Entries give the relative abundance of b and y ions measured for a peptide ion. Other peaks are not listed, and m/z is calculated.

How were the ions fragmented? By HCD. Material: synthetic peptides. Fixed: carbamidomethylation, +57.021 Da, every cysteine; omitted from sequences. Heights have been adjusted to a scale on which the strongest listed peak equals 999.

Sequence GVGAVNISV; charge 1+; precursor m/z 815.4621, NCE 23
205.118 10 y2
214.119 20 b3
285.156 120 b4
318.202 20 y3
384.224 220 b5
432.245 170 y4
498.267 150 b6
531.314 70 y5
602.351 10 y6
611.351 999 b7
659.372 80 y7
698.383 260 b8

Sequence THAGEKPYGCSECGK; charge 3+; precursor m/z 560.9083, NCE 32
147.113 80 y1
204.134 120 y2
239.114 679 b2
310.151 160 b3
361.185 20 b7^2
364.165 140 y3
367.172 20 b4
442.717 50 b8^2
493.208 30 y4
496.215 60 b5
529.208 140 y9^2
551.243 20 b10^2
580.240 70 y5
593.255 140 y10^2
624.310 40 b6
657.776 30 y11^2
659.280 40 b12^2
686.287 260 y12^2
721.806 999 y13^2
739.295 20 b13^2
740.270 50 y6
790.335 30 y14^2
797.292 260 y7
960.355 140 y8
1057.408 500 y9
1185.503 20 y10

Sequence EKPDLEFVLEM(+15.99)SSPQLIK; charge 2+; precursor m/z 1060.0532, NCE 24
598.392 500 y5
931.484 999 y16^2
1048.534 500 y9
1161.618 500 y10

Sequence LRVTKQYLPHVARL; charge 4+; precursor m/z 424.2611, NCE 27
270.192 95 b2
298.187 143 y5^2
299.705 95 b5^2
346.714 999 y6^2
359.240 428 y3
363.735 238 b6^2
366.214 95 y9^3
369.261 95 b3
403.256 143 y7^2
408.912 48 y10^3
412.912 190 b10^3
445.266 95 b7^2
458.309 761 y4
470.309 428 b4
484.787 333 y8^2
501.808 143 b8^2
527.651 48 y13^3
548.817 143 y9^2
550.335 238 b9^2
595.367 143 y5
598.404 428 b5
618.864 143 b10^2
692.420 380 y6

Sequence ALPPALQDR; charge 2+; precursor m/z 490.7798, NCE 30
175.119 30 y1
185.128 30 b2
350.193 200 y6^2
398.719 999 y7^2
531.289 20 y4
602.326 50 y5
699.378 220 y6
796.431 140 y7

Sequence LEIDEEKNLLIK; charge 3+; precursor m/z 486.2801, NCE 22
147.113 30 y1
243.134 240 b2
260.197 10 y2
429.276 40 y7^2
493.798 30 y8^2
551.311 100 y9^2
600.408 10 y5
607.853 999 y10^2
672.374 450 y11^2

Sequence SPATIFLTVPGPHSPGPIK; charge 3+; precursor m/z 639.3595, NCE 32
147.113 140 y1
185.092 260 b2
256.129 180 b3
357.177 180 b4
357.250 20 y3
414.271 20 y4
416.737 60 y8^2
445.248 50 y9^2
470.261 60 b5
493.775 749 y10^2
511.324 180 y5
543.309 80 y11^2
593.833 50 y12^2
598.356 100 y6
617.329 50 b6
650.375 60 y13^2
723.909 110 y14^2
730.413 30 b7
735.415 60 y7
780.451 40 y15^2
830.975 20 y16^2
831.461 40 b8
832.468 80 y8
889.489 110 y9
930.529 20 b9
986.542 999 y10
1085.610 100 y11
1186.658 110 y12
1299.742 40 y13
1318.715 30 b13

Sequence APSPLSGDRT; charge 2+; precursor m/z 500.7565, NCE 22
120.066 20 y1
169.097 280 b2
256.129 529 b3
276.167 40 y2
353.182 20 b4
373.196 599 y7^2
416.712 739 y8^2
441.227 60 b9^2
448.215 90 y4
465.238 749 y9^2
466.266 60 b5
535.247 240 y5
553.298 50 b6
648.331 110 y6
725.346 30 b8
745.384 999 y7
832.416 779 y8
929.469 30 y9